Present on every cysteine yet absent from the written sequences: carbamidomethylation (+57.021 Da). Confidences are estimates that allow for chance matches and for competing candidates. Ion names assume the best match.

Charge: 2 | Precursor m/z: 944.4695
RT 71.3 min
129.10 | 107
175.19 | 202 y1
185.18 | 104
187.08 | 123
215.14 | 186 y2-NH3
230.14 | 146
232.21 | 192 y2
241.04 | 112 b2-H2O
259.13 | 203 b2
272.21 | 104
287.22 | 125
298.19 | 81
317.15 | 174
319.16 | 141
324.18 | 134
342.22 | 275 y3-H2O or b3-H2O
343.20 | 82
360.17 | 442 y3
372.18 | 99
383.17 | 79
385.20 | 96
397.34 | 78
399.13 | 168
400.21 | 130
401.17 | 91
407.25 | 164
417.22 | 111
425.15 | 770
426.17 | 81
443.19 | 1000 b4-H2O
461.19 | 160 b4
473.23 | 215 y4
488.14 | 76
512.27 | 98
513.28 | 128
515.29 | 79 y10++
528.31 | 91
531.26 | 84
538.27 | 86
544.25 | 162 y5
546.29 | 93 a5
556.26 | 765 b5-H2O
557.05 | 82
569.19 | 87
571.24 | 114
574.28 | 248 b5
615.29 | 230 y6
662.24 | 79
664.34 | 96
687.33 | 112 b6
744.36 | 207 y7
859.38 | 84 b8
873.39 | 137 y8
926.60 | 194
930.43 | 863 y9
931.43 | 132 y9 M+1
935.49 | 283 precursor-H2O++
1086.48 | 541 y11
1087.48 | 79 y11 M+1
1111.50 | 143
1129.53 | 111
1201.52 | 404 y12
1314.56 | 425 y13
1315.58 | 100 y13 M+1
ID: (ac)-DTTTIIDGVGEEAAIQGR
Match confidence: fairly confident, 85%
Other possibilities: nothing close
Modified residues: acetylation on the N-terminus
Monoisotopic mass: 1886.9222 Da
Share of listed intensity explained: 63%
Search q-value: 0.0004

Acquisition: Sample from Salmonella phage SPN3US. Sample details: material: cells; medium: M9CA medium with glucose. The peptides result from digestion with trypsin. The experiment used Orbitrap Fusion Lumos as its mass spectrometer. Expect fragment mass errors of up to 0.5 m/z.